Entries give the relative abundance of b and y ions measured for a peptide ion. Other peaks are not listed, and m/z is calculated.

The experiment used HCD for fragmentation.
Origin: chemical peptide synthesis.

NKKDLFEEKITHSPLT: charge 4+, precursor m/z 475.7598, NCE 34
120.066 | 100 <y1>;
186.124 | 3 <b3^2>;
233.150 | 2 <y2>;
243.145 | 10 <b2>;
243.637 | 5 <b4^2>;
330.202 | 3 <y3>;
371.240 | 4 <b3>;
373.713 | 7 <b6^2>;
417.234 | 1 <y4>;
438.235 | 9 <b7^2>;
486.267 | 33 <b4>;
495.268 | 29 <b12^3>;
502.756 | 7 <b8^2>;
524.279 | 40 <b13^3>;
556.630 | 17 <b14^3>;
566.803 | 5 <b9^2>;
594.325 | 2 <b15^3>;
599.351 | 7 <b5>;
623.346 | 2 <b10^2>;
651.340 | 2 <y11^2>;
673.869 | 4 <b11^2>;
742.399 | 6 <b12^2>;
746.420 | 7 <b6>;
785.915 | 16 <b13^2>;
875.462 | 6 <b7>;
1004.505 | 5 <b8>

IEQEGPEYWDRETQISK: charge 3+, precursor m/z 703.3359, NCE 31
147.113 | 35 <y1>;
234.145 | 59 <y2>;
243.134 | 56 <b2>;
347.229 | 15 <y3>;
371.193 | 16 <b3>;
431.243 | 6 <y7^2>;
475.287 | 4 <y4>;
488.757 | 9 <y8^2>;
500.235 | 3 <b4>;
576.335 | 6 <y5>;
581.796 | 15 <y9^2>;
663.328 | 31 <y10^2>;
727.849 | 10 <y11^2>;
776.376 | 47 <y12^2>;
804.886 | 100 <y13^2>;
817.360 | 4 <b13^2>;
861.479 | 11 <y7>;
869.408 | 42 <y14^2>;
933.437 | 40 <y15^2>;
976.506 | 9 <y8>;
981.447 | 4 <b16^2>;
997.958 | 24 <y16^2>;
1162.585 | 11 <y9>;
1325.648 | 7 <y10>

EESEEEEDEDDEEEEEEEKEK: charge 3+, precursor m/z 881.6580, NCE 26
259.092 | 32 <b2>;
346.124 | 21 <b3>;
475.167 | 5 <b4>;
533.293 | 3 <y4>;
711.791 | 12 <y11^2>;
733.252 | 3 <b6>;
769.305 | 12 <y12^2>;
833.826 | 16 <y13^2>;
862.295 | 3 <b7>;
891.340 | 65 <y14^2>;
955.861 | 81 <y15^2>;
1020.382 | 100 <y16^2>;
1084.903 | 73 <y17^2>;
1149.425 | 12 <y18^2>;
1192.941 | 72 <y19^2>

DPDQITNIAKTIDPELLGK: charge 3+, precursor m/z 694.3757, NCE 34
147.113 | 14 <y1>;
204.134 | 38 <y2>;
213.087 | 34 <b2>;
317.218 | 27 <y3>;
328.114 | 30 <b3>;
328.703 | 4 <y6^2>;
430.302 | 14 <y4>;
456.173 | 37 <b4>;
557.329 | 9 <y10^2>;
559.345 | 3 <y5>;
569.257 | 15 <b5>;
592.848 | 6 <y11^2>;
599.309 | 5 <b11^2>;
649.390 | 3 <y12^2>;
655.851 | 4 <b12^2>;
656.398 | 100 <y6>;
670.304 | 4 <b6>;
706.411 | 9 <y13^2>;
713.365 | 4 <b13^2>;
756.935 | 39 <y14^2>;
771.425 | 26 <y7>;
784.347 | 7 <b7>;
813.477 | 23 <y15^2>;
826.412 | 2 <b15^2>;
877.507 | 14 <y16^2>;
884.509 | 16 <y8>;
897.431 | 7 <b8>;
935.020 | 19 <y17^2>;
968.468 | 5 <b9>;
985.556 | 33 <y9>;
1113.651 | 16 <y10>;
1184.688 | 14 <y11>;
1297.773 | 2 <y12>;
1310.695 | 3 <b12>;
1411.816 | 2 <y13>

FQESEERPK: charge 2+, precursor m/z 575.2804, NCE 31
244.166 | 6 <y2>;
276.134 | 44 <b2>;
400.267 | 6 <y3>;
405.177 | 10 <b3>;
437.717 | 3 <y7^2>;
501.746 | 14 <y8^2>;
529.309 | 12 <y4>;
658.352 | 9 <y5>;
745.384 | 40 <y6>;
874.427 | 100 <y7>;
906.395 | 5 <b7>;
1002.485 | 4 <y8>

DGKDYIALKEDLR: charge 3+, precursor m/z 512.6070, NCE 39
173.056 | 2 <b2>;
175.119 | 26 <y1>;
288.203 | 100 <y2>;
301.151 | 7 <b3>;
330.687 | 9 <y5^2>;
387.229 | 4 <y6^2>;
403.230 | 13 <y3>;
416.178 | 13 <b4>;
422.748 | 5 <y7^2>;
479.290 | 3 <y8^2>;
532.273 | 38 <y4>;
560.822 | 3 <y9^2>;
579.241 | 18 <b5>;
618.335 | 5 <y10^2>;
660.367 | 33 <y5>;
692.325 | 7 <b6>;
763.362 | 5 <b7>;
773.452 | 15 <y6>;
844.489 | 18 <y7>;
957.573 | 3 <y8>

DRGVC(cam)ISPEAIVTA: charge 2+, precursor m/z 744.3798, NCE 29
191.103 | 52 <y2>;
290.171 | 13 <y3>;
394.690 | 5 <b7^2>;
403.255 | 1 <y4>;
428.225 | 7 <b4>;
443.216 | 3 <b8^2>;
507.737 | 29 <b9^2>;
543.256 | 100 <b10^2>;
588.256 | 4 <b5>;
599.798 | 34 <b11^2>;
649.332 | 7 <b12^2>;
699.856 | 17 <b13^2>;
701.340 | 22 <b6>;
787.420 | 1 <y8>;
788.372 | 45 <b7>;
1014.467 | 17 <b9>;
1085.504 | 80 <b10>;
1198.589 | 64 <b11>;
1297.657 | 26 <b12>

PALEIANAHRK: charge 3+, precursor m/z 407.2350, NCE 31
169.097 | 83 <b2>;
220.640 | 12 <y3^2>;
256.159 | 13 <y4^2>;
282.181 | 23 <b3>;
303.214 | 18 <y2>;
313.180 | 15 <y5^2>;
348.699 | 33 <y6^2>;
405.241 | 27 <y7^2>;
411.224 | 74 <b4>;
440.273 | 28 <y3>;
469.762 | 21 <y8^2>;
511.310 | 56 <y4>;
524.308 | 20 <b5>;
526.304 | 40 <y9^2>;
561.823 | 45 <y10^2>;
625.353 | 88 <y5>;
696.390 | 100 <y6>;
809.474 | 56 <y7>;
938.517 | 37 <y8>

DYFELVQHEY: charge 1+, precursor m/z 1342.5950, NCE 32
279.098 | 38 <b2>;
426.166 | 48 <b3>;
448.183 | 100 <y3>;
555.209 | 99 <b4>;
576.241 | 22 <y4>;
668.293 | 66 <b5>;
675.310 | 23 <y5>;
767.361 | 32 <b6>;
788.394 | 13 <y6>;
895.420 | 6 <b7>;
917.436 | 6 <y7>;
1032.479 | 19 <b8>;
1161.521 | 17 <b9>;
1227.568 | 4 <y9>

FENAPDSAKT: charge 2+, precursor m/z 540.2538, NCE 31
120.066 | 14 <y1>;
248.160 | 18 <y2>;
277.118 | 66 <b2>;
309.658 | 8 <y6^2>;
319.198 | 5 <y3>;
391.161 | 34 <b3>;
406.230 | 17 <y4>;
462.198 | 7 <b4>;
521.257 | 5 <y5>;
618.309 | 100 <y6>;
689.346 | 28 <y7>;
803.389 | 87 <y8>;
932.432 | 21 <y9>

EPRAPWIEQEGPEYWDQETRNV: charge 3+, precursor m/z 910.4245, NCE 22
227.103 | 11 <b2>;
232.129 | 34 <y2>;
388.230 | 32 <y3>;
454.241 | 18 <b4>;
489.278 | 59 <y4>;
524.246 | 24 <y8^2>;
551.294 | 9 <b5>;
554.283 | 21 <b9^2>;
618.321 | 25 <y5>;
618.804 | 62 <b10^2>;
647.315 | 43 <b11^2>;
718.826 | 100 <y11^2>;
737.373 | 22 <b6>;
746.379 | 29 <y6>;
747.336 | 86 <y12^2>;
760.362 | 20 <b13^2>;
811.858 | 32 <y13^2>;
841.894 | 57 <b14^2>;
850.457 | 45 <b7>;
861.406 | 67 <y7>;
875.887 | 31 <y14^2>;
934.934 | 35 <b15^2>;
940.408 | 30 <y15^2>;
979.500 | 32 <b8>;
992.447 | 10 <b16^2>;
1047.485 | 91 <y8>;
1056.477 | 12 <b17^2>;
1107.558 | 26 <b9>;
1120.998 | 21 <b18^2>;
1138.516 | 12 <y18^2>;
1210.549 | 31 <y9>;
1236.601 | 50 <b10>;
1249.572 | 31 <b20^2>;
1293.622 | 47 <b11>;
1436.644 | 23 <y11>;
1493.666 | 40 <y12>

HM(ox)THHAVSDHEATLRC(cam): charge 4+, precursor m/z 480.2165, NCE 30
179.048 | 11 <y1>;
285.102 | 6 <b2>;
330.637 | 17 <b5^2>;
335.150 | 14 <y2>;
366.156 | 12 <b6^2>;
386.149 | 10 <b3>;
390.502 | 30 <b10^3>;
396.521 | 4 <y10^3>;
415.690 | 7 <b7^2>;
433.516 | 33 <b11^3>;
443.714 | 14 <y7^2>;
448.234 | 21 <y3>;
457.195 | 13 <b12^3>;
459.206 | 10 <b8^2>;
465.886 | 27 <y12^3>;
501.227 | 6 <y8^2>;
511.572 | 6 <y13^3>;
516.719 | 51 <b9^2>;
523.208 | 19 <b4>;
544.743 | 16 <y9^2>;
549.281 | 60 <y4>;
585.249 | 26 <b10^2>;
594.277 | 32 <y10^2>;
620.318 | 100 <y5>;
629.796 | 37 <y11^2>;
698.325 | 9 <y12^2>;
749.361 | 51 <y6>